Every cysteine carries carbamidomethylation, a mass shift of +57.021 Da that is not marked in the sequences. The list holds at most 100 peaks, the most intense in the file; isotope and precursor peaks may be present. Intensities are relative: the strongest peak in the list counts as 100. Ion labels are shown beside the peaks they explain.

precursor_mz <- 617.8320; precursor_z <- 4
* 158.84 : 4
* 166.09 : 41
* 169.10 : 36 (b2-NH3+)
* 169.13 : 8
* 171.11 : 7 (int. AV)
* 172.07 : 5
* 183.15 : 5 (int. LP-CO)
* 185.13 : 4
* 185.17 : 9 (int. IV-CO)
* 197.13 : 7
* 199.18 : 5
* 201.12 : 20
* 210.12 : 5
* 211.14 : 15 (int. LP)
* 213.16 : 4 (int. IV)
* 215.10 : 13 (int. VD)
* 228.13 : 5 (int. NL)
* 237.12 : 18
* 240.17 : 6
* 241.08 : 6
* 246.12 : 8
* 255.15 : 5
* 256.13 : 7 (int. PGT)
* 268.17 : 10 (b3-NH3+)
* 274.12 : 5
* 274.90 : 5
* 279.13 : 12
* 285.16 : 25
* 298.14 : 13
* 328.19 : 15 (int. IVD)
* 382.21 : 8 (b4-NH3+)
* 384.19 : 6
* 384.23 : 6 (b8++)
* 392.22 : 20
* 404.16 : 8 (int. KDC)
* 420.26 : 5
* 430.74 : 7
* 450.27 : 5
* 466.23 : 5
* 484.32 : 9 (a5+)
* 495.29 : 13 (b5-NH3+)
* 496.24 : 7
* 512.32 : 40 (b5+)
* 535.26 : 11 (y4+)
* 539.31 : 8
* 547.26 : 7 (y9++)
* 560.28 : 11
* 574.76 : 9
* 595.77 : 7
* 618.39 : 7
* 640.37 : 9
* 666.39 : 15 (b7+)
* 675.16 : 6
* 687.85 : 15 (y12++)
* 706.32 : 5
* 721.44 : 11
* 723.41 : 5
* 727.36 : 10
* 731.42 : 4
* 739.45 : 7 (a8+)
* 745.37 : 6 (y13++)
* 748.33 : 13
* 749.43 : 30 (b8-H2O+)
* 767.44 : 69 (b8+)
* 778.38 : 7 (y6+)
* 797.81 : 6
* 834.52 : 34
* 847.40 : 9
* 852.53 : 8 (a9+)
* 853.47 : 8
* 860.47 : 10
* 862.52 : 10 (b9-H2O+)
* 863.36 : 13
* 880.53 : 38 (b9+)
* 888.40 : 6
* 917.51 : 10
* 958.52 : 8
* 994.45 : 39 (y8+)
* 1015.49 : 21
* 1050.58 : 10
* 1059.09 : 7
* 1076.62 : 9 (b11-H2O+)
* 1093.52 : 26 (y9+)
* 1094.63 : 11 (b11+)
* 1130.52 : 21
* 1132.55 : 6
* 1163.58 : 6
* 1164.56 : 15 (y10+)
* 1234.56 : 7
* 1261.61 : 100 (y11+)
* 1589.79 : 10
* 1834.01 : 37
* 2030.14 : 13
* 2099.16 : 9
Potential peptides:
1. KGVNLPGTIVDLPAVSEKDCKDL | 0.99
Mods: only the fixed ones; Theoretical neutral mass: 2467.2992 Da; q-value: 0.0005; Source protein: Pyruvate kinase (pyk-1, B7WNA0); Position in protein: 589-611; Organism: Caenorhabditis elegans; Neutral mass: 2467.299 Da; Specificity: one end was not made by the enzyme; Residues the ladder does not order: K1-L5, P6-G7, S16-E17, K18-D19, C20-L23

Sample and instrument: Sample: Caenorhabditis elegans. Conditions of this sample: strain: syp-4::ha(ie29); gfp::cosa-1(meIs8); genotype: HA-tagged SYP-4, GFP-tagged COSA-1; material: meiotic nuclei from germline; time: young adult (48 hours after L1); medium: peptone-enriched nematode growth medium with E. coli OP50; treatment: bait: anti-HA antibody (SYP-4::HA); extract: anti-HA immunoprecipitation, in-gel digestion. enzyme=chymotrypsin.